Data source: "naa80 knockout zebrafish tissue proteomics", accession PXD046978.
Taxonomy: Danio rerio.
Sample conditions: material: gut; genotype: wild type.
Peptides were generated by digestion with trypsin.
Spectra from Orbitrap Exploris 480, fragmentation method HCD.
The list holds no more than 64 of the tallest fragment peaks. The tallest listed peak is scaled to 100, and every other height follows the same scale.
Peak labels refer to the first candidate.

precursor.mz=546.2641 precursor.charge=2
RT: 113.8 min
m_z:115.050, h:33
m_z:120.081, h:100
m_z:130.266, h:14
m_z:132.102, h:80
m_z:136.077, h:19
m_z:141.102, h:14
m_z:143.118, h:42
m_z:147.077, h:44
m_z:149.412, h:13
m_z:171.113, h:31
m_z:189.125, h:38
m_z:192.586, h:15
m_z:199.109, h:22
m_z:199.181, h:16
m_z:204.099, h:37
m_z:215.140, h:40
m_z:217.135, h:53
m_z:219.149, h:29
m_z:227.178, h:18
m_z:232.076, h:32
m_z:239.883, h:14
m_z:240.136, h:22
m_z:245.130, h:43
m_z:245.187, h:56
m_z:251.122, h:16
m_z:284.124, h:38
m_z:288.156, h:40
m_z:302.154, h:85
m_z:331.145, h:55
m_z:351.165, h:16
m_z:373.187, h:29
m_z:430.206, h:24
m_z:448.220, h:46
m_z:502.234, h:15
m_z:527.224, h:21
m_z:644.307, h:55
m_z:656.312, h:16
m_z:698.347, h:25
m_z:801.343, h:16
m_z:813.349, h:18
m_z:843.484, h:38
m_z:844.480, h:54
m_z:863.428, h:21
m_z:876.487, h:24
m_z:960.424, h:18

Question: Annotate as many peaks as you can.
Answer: y2 +GA at 147.077; y3 +G at 204.099; y4 +F at 351.165; y5 +P at 448.220; b2 +C(cam)A at 232.076; b3 +V at 331.145; b6 +VDV at 644.307; b5-H2O at 527.224; imm F at 120.081

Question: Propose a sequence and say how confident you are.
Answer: C(cam)AVVDVPFGGA (prob. 99%)